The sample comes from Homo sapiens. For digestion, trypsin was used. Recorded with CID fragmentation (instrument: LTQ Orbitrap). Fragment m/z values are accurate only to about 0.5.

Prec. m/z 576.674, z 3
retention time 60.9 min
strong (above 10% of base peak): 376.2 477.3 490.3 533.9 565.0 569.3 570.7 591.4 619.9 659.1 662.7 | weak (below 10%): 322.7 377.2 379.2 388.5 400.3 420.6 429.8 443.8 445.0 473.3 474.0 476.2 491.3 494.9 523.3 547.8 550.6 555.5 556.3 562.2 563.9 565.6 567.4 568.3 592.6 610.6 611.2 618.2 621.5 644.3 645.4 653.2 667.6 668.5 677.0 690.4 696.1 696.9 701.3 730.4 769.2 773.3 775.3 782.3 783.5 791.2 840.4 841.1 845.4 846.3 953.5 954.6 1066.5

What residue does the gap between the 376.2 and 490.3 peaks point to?
The peaks are 114.1 apart, matching asparagine (N) with residue mass 114.0.

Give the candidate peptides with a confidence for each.
[+229.1629]-MDVPPAILATNK[+229.1629] 0.99

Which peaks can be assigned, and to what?
prec-H2O^3 at 570.7, b8^2 at 533.9, b10^2 at 619.9, b9^2 at 569.3, y3 at 591.4, b7^2 at 477.3, y2 at 490.3, y1 at 376.2, b7 at 953.5, b11^2 at 677.0, y2-NH3 at 473.3, y5 at 775.3, y3 M+1 at 592.6, b5 at 769.2, b8 at 1066.5, b6 at 840.4, y1 M+1 at 377.2, b2 at 476.2, y2 M+1 at 491.3, b7 M+1 at 954.6